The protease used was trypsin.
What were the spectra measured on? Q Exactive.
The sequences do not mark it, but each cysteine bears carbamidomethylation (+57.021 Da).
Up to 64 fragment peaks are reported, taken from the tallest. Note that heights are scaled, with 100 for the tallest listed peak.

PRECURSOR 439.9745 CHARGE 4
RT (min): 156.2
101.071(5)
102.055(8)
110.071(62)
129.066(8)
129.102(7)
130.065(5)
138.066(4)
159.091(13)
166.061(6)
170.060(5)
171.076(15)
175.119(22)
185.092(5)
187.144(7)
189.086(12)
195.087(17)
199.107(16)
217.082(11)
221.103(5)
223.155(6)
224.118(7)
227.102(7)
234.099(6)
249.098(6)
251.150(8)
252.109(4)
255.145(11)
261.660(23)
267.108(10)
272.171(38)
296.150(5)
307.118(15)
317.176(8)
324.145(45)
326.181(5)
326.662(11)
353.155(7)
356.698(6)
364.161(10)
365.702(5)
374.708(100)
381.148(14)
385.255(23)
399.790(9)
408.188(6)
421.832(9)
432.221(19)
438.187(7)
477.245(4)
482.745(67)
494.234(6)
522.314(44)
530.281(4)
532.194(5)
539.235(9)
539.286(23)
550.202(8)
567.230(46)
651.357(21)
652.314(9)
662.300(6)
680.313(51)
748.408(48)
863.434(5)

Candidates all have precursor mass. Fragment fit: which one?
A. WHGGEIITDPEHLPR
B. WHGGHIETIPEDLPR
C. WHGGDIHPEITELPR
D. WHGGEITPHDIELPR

Best fit: A
Number of matched b and y ions: 17 for A, 5 for B, 5 for C and 9 for D.

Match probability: 99%
Peak assignments:
* 374.71 = y6++
* 482.75 = y8++
* 110.07 = immonium H
* 680.31 = b6+
* 748.41 = y6+
* 567.23 = b5+
* 324.15 = b2+
* 522.31 = y4+
* 272.17 = y2+
* 539.29 = y9++
* 261.66 = y4++
* 385.26 = y3+
* 175.12 = y1+
* 651.36 = y5+
* 432.22 = y7++
* 195.09 = int HG
* 199.11 = int PE-CO
* 381.15 = int HGGE
* 159.09 = immonium W
* 189.09 = int TD-CO
* 255.15 = y2-NH3+
* 217.08 = int TD
* 364.16 = int PEH
* 267.11 = int EH
* 539.24 = a5+
* 317.18 = y5-H2O++
* 102.06 = immonium E
* 251.15 = int HL
* 438.19 = b4+
* 227.10 = int PE
* 249.10 = int EH-H2O
* 662.30 = b6-H2O+
* 223.16 = int HL-CO
* 296.15 = a2+
* 326.18 = y5++
* 863.43 = y7+
* 365.70 = y6-H2O++
* 530.28 = y9-H2O++
* 477.25 = int PEHL
* 252.11 = int HGG